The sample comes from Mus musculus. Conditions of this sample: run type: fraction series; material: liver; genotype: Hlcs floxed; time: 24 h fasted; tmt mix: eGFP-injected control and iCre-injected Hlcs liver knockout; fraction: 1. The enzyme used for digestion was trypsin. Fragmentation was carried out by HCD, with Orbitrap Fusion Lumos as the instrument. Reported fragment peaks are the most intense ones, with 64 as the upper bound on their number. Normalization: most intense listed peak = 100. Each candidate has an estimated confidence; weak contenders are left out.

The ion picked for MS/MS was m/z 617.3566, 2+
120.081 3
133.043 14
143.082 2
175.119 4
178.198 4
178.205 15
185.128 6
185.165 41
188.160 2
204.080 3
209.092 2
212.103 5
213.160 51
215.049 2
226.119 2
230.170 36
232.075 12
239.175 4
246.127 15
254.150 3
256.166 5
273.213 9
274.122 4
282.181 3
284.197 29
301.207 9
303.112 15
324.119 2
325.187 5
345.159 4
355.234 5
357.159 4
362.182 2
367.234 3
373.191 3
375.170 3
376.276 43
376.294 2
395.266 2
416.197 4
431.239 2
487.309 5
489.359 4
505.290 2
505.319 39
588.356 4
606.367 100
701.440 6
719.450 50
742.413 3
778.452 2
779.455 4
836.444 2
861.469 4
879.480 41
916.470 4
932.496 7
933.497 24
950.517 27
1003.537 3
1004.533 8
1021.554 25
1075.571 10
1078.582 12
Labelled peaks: 376.276 (y1), 505.319 (y2), 606.367 (y3), 719.450 (y4), 879.480 (y5), 950.517 (y6), 1021.554 (y7), 213.160 (b2), 284.197 (b3), 355.234 (b4), 487.309 (y2-H2O), 588.356 (y3-H2O), 701.440 (y4-H2O), 861.469 (y5-H2O), 431.239 (y5-H2O^2), 933.497 (y6-NH3), 1003.537 (y7-H2O), 1004.533 (y7-NH3), 185.165 (a2), 143.082 (AA internal), 185.128 (LA internal), 204.080 (AC(+57.02)-CO internal), 232.075 (AC(+57.02) internal), 246.127 (C(+57.02)L-CO internal), 256.166 (LAA internal), 274.122 (C(+57.02)L internal), 303.112 (AAC(+57.02) internal), 345.159 (AC(+57.02)L internal), 357.159 (C(+57.02)LT-H2O internal), 375.170 (C(+57.02)LT internal), 416.197 (LAAC(+57.02) internal), 133.043 (immonium C(cam)), 230.170 (cleaved tag)
Plausible peptides: {"VLAAC(+57.02)LTEK(+229.16)": 0.99}
Mods: carbamidomethylation on C5 and a TMT 6/10/11-plex tag on K9
Molecular formula: C51[13C]4H97N12[15N]O16S
Precursor mass error: -1.2 ppm
Share of listed intensity explained: 82%
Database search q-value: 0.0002
Order not fixed by the main ion series: V1-L2